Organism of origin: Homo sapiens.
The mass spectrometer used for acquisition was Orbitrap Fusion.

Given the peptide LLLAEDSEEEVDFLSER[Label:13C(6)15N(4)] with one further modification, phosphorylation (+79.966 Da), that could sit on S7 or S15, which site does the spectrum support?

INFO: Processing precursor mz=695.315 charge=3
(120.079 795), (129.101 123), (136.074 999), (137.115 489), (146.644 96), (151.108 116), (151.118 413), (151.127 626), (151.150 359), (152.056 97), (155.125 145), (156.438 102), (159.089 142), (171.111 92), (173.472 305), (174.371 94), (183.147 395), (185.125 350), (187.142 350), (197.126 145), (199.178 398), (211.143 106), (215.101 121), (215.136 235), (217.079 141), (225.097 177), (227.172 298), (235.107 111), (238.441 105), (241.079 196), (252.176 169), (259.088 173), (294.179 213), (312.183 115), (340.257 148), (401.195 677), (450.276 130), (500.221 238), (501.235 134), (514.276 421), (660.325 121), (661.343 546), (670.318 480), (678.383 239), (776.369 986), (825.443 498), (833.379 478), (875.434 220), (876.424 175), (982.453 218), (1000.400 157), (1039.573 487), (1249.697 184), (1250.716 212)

Ion(s) y3 at 401.195, y5 at 661.343 and y6 at 776.369: match for S7, no match for S15. S7 is the modified position, so the peptide reads LLLAEDS[Phospho]EEEVDFLSER[Label:13C(6)15N(4)].

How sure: secure
Peak annotations:
m/z 776.37: y6
m/z 120.08: F immonium
m/z 401.20: y3
m/z 661.34: y5
m/z 514.28: y4
m/z 199.18: a2
m/z 185.13: y1
m/z 227.17: b2
m/z 875.43: y7
m/z 982.45: b9-H3PO4
m/z 876.42: y7 isotope
m/z 340.26: b3